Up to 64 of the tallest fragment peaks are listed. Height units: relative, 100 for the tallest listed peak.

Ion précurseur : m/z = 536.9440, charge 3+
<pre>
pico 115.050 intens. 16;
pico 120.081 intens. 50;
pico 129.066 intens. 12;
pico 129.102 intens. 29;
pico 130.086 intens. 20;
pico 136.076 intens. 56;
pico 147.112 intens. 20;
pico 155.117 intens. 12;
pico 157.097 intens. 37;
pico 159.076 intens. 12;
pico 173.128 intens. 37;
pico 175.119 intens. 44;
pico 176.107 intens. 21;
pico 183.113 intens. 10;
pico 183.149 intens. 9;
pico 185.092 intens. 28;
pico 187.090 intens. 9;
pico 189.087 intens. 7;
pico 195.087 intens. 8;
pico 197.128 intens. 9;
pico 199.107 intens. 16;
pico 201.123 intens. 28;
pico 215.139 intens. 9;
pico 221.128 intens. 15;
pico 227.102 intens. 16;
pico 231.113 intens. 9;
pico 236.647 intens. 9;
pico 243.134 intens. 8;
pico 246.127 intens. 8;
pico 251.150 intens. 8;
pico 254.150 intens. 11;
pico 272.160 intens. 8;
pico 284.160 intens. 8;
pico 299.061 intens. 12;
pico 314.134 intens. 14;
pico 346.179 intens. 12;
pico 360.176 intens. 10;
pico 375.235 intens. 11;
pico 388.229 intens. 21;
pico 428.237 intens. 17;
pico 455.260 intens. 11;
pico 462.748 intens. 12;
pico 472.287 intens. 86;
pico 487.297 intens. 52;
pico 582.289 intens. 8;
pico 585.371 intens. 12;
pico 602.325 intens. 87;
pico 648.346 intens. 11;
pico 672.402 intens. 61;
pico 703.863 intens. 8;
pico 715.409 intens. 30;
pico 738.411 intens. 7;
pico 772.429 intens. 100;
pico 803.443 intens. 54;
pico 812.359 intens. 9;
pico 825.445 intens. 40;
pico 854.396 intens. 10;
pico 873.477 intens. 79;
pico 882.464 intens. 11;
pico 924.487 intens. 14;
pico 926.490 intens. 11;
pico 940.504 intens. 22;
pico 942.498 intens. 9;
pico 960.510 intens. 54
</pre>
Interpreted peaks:
472.29 y4
672.40 y6
803.44 y7
175.12 y1
157.10 a2
185.09 b2
940.50 y8
314.13 b3
585.37 y5
375.24 y3
455.26 y4-NH3
648.35 y11^2
236.65 y4^2
703.86 y12-H2O^2
582.29 int. PEINQ
Assignment: SPEINQHMSIPISR
Assignment confidence: 99%
Modified residues: none
Formula: C68H113N21O22S
Mass error: +0.7 ppm
Explained intensity: 28%
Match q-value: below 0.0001
Precursor neutral mass: 1607.810 Da
Order taken from the database: S1-P2, I4-Q6, I12-S13

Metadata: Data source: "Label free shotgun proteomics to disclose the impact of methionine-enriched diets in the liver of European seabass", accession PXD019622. Sample organism: Dicentrarchus labrax. Recorded for this sample: material: liver; time: 85 days of feeding. Peptides were generated by digestion with trypsin. Tandem mass spectra were obtained on Q Exactive.